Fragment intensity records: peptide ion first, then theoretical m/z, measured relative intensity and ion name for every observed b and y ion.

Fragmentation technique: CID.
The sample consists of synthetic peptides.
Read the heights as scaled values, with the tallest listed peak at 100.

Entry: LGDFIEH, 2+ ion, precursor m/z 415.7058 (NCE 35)
```text
717.3203 <96> y(6)
675.3348 <5> b(6)
660.2988 <100> y(5)
546.2922 <17> b(5)
545.2719 <39> y(4)
433.2082 <14> b(4)
398.2034 <52> y(3)
359.1638 <4> y(6)²⁺
330.6530 <7> y(5)²⁺
286.1397 <33> b(3)
285.1194 <10> y(2)
171.1128 <35> b(2)
156.0768 <7> y(1)
```

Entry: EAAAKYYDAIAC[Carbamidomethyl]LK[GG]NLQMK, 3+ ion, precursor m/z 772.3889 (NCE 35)
```text
1440.6827 <9> b(13)
1332.7126 <2> y(10)
1327.5988 <10> b(12)
1219.6285 <37> y(9)
1167.5681 <36> b(11)
1148.5914 <48> y(8)
1096.5310 <45> b(10)
1093.5585 <6> y(18)²⁺
1085.0270 <34> b(18)²⁺
1058.0399 <11> y(17)²⁺
1022.5214 <16> y(16)²⁺
1019.5068 <29> b(17)²⁺
988.5608 <52> y(7)
987.0028 <27> y(15)²⁺
983.4469 <51> b(9)
955.4775 <28> b(16)²⁺
922.9553 <22> y(14)²⁺
912.4098 <26> b(8)
898.9354 <19> b(15)²⁺
875.4767 <100> y(6)
841.4236 <20> y(13)²⁺
797.3828 <14> b(7)
759.8920 <4> y(12)²⁺
720.8450 <8> b(13)²⁺
702.3785 <61> y(11)²⁺
666.8600 <14> y(10)²⁺
664.3030 <11> b(12)²⁺
634.3195 <39> b(6)
633.3389 <89> y(5)
610.3179 <57> y(9)²⁺
584.2877 <50> b(11)²⁺
574.7994 <43> y(8)²⁺
548.7691 <13> b(10)²⁺
519.2960 <28> y(4)
494.7841 <18> y(7)²⁺
492.2271 <9> b(9)²⁺
471.2562 <12> b(5)
456.7085 <3> b(8)²⁺
438.2420 <10> y(6)²⁺
406.2119 <22> y(3)
399.1951 <3> b(7)²⁺
343.1612 <8> b(4)
317.1731 <2> y(5)²⁺
278.1533 <20> y(2)
272.1241 <4> b(3)
260.1516 <3> y(4)²⁺
```

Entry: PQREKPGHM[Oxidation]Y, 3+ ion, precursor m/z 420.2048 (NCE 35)
```text
639.3573 <11> b(5)
620.2497 <29> y(5)
581.2771 <6> y(9)²⁺
539.2665 <23> b(9)²⁺
523.1970 <3> y(4)
517.2478 <6> y(8)²⁺
466.1755 <100> y(3)
382.2197 <3> b(3)
374.6760 <6> y(6)²⁺
368.7086 <6> b(6)²⁺
329.1166 <37> y(2)
320.1823 <57> b(5)²⁺
310.6285 <34> y(5)²⁺
226.1186 <3> b(2)
182.0812 <6> y(1)
```

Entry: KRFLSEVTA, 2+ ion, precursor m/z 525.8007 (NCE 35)
```text
922.4993 <6> y(8)
860.4988 <97> b(7)
766.3981 <2> y(7)
761.4304 <28> b(6)
632.3879 <5> b(5)
619.3297 <3> y(6)
545.3558 <15> b(4)
506.2457 <4> y(5)
481.2769 <100> b(8)²⁺
461.7533 <6> y(8)²⁺
432.2718 <31> b(3)
430.7531 <78> b(7)²⁺
419.2137 <3> y(4)
381.2189 <9> b(6)²⁺
316.6976 <2> b(5)²⁺
290.1711 <5> y(3)
285.2033 <6> b(2)
191.1026 <26> y(2)
```